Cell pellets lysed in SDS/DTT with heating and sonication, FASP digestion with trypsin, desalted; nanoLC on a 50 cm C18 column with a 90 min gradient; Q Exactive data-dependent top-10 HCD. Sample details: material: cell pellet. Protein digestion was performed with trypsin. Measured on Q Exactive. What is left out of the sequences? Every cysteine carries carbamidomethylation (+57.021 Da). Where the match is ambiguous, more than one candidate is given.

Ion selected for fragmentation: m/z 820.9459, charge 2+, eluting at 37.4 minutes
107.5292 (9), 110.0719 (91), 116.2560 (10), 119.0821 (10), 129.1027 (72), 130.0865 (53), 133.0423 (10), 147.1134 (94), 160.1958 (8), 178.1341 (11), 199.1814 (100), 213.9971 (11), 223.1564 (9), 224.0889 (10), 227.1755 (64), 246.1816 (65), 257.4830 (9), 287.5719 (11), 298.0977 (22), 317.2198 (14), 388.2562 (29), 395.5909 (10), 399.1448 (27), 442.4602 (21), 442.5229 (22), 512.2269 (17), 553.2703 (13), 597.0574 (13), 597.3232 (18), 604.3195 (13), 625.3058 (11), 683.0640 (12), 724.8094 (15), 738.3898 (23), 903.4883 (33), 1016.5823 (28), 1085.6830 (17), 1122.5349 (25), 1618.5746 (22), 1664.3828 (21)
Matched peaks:
147.1134  y1 +K
246.1816  y2 +V
317.2198  y3 +A
388.2562  y4 +A
903.4883  y10
1016.5823  y11 +L
227.1755  b2 +II
625.3058  b5 +TCH
738.3898  b6 +L
129.1027  y1-H2O
130.0865  y1-NH3
1122.5349  b11-H2O
199.1814  a2
597.3232  a5
298.0977  CH internal
399.1448  TCH internal
512.2269  ITCH internal
110.0719  immonium H
133.0423  immonium C(cam)
Sequences that fit:
1. IITCHLGNGSSLAAVK - fairly confident, 90%
Elemental formula: C70H121N21O22S
Monoisotopic mass: 1639.8716 Da
Precursor mass error: +3.5 ppm
Observed mass: 1639.877 Da
Order not shown by the fragments: T3-H5, G7-L12